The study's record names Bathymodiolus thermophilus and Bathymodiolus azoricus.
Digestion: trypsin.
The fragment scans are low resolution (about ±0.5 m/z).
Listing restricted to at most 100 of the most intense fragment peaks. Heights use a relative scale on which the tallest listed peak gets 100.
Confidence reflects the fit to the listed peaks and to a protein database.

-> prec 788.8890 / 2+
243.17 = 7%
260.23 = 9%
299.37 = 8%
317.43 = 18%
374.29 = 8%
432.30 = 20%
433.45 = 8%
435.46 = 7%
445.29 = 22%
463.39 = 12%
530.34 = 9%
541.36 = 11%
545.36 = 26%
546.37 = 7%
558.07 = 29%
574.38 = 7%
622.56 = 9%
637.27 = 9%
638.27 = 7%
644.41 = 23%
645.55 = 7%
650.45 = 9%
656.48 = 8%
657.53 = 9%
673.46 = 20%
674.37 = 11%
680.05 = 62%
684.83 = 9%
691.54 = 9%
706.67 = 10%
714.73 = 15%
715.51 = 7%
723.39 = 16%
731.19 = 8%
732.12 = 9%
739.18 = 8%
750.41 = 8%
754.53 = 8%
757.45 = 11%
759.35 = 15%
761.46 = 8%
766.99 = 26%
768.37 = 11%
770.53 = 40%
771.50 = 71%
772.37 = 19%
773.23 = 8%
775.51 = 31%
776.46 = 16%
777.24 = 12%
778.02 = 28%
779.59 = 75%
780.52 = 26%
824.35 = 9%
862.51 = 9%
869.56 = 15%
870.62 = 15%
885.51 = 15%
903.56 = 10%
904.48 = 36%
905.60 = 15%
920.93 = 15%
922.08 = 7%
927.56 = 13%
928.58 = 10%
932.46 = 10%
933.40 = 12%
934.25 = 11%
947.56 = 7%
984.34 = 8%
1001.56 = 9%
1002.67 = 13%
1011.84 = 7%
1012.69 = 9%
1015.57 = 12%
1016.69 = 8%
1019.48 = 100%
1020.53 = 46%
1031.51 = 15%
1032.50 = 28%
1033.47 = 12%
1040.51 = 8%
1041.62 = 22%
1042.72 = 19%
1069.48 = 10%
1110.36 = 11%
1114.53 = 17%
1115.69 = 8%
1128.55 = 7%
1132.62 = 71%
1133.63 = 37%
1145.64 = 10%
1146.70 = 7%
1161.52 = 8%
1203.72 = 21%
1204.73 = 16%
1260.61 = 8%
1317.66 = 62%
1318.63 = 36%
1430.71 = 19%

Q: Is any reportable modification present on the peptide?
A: Modifications to report: none.

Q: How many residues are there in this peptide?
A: Number of residues: 14.

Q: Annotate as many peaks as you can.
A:
432.30 → y4
545.36 → y5 +I
644.41 → y6 +V
775.51 → y7 +M
904.48 → y8 +E
1019.48 → y9 +D
1132.62 → y10 +L
1203.72 → y11 +A
723.39 → y13²⁺ +QN
374.29 → b3 +MQN
445.29 → b4 +A
673.46 → b6 +LD
933.40 → b8 +EM
1032.50 → b9 +V
1145.64 → b10 +I
1260.61 → b11 +D
1430.71 → b13 +GI
299.37 → y3-H2O
757.45 → y7-H2O
1001.56 → y9-H2O
541.36 → b5-NH3
1128.55 → b10-NH3
530.34 → a5
260.23 → y2 or b2
1317.66 → y12 or b12
779.59 → parent-H2O²⁺
433.45 → y4+i
546.37 → y5+i
645.55 → y6+i
674.37 → b6+i
776.46 → y7+i
905.60 → y8+i
1020.53 → y9+i
1033.47 → b9+i
1133.63 → y10+i
1146.70 → b10+i
1204.73 → y11+i

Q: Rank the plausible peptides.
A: MQNALDEMVIDGIK (confident)

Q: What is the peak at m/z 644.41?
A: m/z 644.41 = y6; the last 6 residues (VIDGIK), charge 1+.

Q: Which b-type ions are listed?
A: b3, b4, b6, b8, b9, b10, b11 and b13.